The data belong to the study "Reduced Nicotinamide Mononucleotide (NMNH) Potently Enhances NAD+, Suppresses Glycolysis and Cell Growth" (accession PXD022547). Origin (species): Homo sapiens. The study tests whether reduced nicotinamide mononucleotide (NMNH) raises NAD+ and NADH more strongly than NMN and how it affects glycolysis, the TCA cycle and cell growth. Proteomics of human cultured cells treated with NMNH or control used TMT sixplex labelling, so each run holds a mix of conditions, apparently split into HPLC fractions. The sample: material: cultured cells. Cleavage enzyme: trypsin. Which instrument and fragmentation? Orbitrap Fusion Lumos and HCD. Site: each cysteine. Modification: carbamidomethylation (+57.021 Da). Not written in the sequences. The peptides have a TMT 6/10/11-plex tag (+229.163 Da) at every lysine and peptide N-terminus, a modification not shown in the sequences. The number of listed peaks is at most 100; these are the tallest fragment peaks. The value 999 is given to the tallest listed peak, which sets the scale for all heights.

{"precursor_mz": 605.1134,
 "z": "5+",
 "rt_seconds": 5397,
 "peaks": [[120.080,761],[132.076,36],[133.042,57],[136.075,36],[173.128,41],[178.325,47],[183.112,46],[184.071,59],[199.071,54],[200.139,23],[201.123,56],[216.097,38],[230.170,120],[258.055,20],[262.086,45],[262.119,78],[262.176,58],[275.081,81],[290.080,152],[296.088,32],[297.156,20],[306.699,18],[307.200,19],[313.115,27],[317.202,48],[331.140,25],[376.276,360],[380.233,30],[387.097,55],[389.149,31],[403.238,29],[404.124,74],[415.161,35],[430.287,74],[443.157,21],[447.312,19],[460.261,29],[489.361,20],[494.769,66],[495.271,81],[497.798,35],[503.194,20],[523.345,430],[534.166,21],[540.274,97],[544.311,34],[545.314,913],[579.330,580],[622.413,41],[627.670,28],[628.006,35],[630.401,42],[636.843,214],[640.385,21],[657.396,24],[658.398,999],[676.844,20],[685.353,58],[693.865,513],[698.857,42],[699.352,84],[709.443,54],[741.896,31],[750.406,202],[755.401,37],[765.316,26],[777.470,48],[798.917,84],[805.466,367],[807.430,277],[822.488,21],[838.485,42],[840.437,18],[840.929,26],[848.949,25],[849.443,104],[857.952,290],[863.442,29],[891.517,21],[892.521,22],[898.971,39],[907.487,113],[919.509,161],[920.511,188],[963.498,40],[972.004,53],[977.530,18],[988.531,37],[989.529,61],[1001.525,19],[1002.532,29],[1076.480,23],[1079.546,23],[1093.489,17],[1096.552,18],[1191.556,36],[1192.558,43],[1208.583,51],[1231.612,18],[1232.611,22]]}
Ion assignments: immonium F at 120.080, immonium C(cam) at 133.042, immonium Y at 136.075, int(VT-CO) at 173.128, int(VT-H2O) at 183.112, int(VT) at 201.123, int(TN) at 216.097, cleaved tag at 230.170, int(CE-CO) at 262.086, int(FN) at 262.119, y2²⁺ at 262.176, int(NC) at 275.081, int(CE) at 290.080, b1 at 317.202, y1 at 376.276, int(CEV) at 389.149, int(NCE) at 404.124, b2 at 430.287, y6²⁺ at 497.798, int(NCEV) at 503.194, y2 at 523.345, b3 at 545.314, y7²⁺ at 579.330, y3 at 622.413, a4 at 630.401, y8²⁺ at 636.843, b4-H2O at 640.385, b4 at 658.398, y9-NH3²⁺ at 685.353, y9²⁺ at 693.865, y4 at 709.443, y10-NH3²⁺ at 741.896, y10²⁺ at 750.406, a5 at 777.470, y11-NH3²⁺ at 798.917, b5 at 805.466, y11²⁺ at 807.430, y5 at 838.485, y12-H2O²⁺ at 848.949, y12-NH3²⁺ at 849.443, y12²⁺ at 857.952, a6 at 891.517, a6 iso1 at 892.521, y13-NH3²⁺ at 898.971, y13²⁺ at 907.487, b6 at 919.509, b6 iso1 at 920.511, y14-NH3²⁺ at 963.498, y14²⁺ at 972.004, b7 at 1079.546, b8-NH3 at 1191.556, b8-NH3 iso1 at 1192.558, b8 at 1208.583
What it could be:
1. SLDLFNCEVTNLNDYRESVFK (0.99)
Molecular formula: C128[13C]8H211N31[15N]2O42S
Precursor mass error: -0.4 ppm
Bonds covered: 20 of 20
Order not fixed by the main ion series: none